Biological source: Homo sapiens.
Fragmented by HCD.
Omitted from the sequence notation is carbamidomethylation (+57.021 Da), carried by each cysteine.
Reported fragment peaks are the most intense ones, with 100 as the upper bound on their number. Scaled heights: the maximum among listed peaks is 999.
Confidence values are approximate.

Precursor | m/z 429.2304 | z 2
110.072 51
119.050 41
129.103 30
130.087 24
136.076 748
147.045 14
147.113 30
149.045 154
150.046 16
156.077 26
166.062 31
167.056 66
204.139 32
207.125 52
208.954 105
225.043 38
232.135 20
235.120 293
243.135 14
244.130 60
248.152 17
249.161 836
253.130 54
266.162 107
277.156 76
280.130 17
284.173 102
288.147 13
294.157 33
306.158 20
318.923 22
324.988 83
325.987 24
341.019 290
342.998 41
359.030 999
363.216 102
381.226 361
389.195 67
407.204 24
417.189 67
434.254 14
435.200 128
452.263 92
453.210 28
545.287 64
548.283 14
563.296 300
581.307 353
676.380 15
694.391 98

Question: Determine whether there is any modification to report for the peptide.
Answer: Yep: deamidation on Q3.

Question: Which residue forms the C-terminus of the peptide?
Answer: Lysine, i.e. K.

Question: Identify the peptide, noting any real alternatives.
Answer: YIQ[Deamidated]APHK (0.99)

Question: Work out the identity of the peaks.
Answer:
249.161: a2
136.076: imm. Y
381.226: y3
581.307: y5
235.120: internal PH
435.200: internal Q[Deamidated]APH
266.162: y2-H2O
284.173: y2
363.216: y3-H2O
694.391: y6
452.263: y4
277.156: b2
207.125: internal PH-CO
110.072: imm. H
147.113: y1
129.103: y1-H2O
130.087: y1-NH3
306.158: internal APH
434.254: y4-H2O
243.135: internal IQ[Deamidated]

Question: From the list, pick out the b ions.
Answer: b2.

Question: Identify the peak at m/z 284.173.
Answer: The peak at m/z 284.173 is assigned to y2, which represents the last 2 residues (HK), charge 1+.

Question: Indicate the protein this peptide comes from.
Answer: Protein-arginine deiminase type-4 (PADI4, Q9UM07), residues 356 to 362.